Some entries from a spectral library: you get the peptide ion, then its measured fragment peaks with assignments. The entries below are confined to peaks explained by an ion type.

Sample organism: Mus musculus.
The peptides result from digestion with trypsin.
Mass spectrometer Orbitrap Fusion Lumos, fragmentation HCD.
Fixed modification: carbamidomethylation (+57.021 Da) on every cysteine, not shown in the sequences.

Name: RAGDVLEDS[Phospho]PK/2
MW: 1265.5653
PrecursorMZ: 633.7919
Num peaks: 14
129.102 56 y(1)-H2O
130.086 6 y(1)-NH3
147.113 13 y(1)
226.155 7 y(2)-H2O
244.166 17 y(2)
245.079 4 internal ED
400.196 9 b(4)
499.269 5 b(5)
584.804 100 prec-H3PO4^2+
612.339 7 b(6)
741.394 11 b(7)
856.417 7 b(8)
925.439 15 b(9)-H3PO4
941.445 10 y(9)-H3PO4
Estimated probability: 99%

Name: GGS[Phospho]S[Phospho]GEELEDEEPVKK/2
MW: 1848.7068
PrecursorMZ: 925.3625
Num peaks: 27
169.133 16 internal PV-CO
197.128 12 internal PV
228.170 7 internal VK
245.078 9 internal ED
257.199 11 y(2)-H2O
259.094 6 internal EE
275.208 48 y(2)
325.224 31 internal PVK
374.277 7 y(3)
453.320 7 y(4)-H2O
471.329 100 y(4)
537.135 15 b(6)-H3PO4
582.360 13 y(5)-H2O
600.372 17 y(5)
666.182 14 b(7)-H3PO4
711.407 10 y(6)-H2O
729.415 22 y(6)
735.850 14 y(13)-H3PO4^2+
826.436 7 y(7)-H2O
844.439 49 y(7)
876.381 17 prec-H3PO4^2+
973.484 70 y(8)
1068.560 8 y(9)-H2O
1086.566 62 y(9)
1215.605 39 y(10)
1326.650 8 y(11)-H2O
1401.673 15 y(12)
Estimated probability: 99%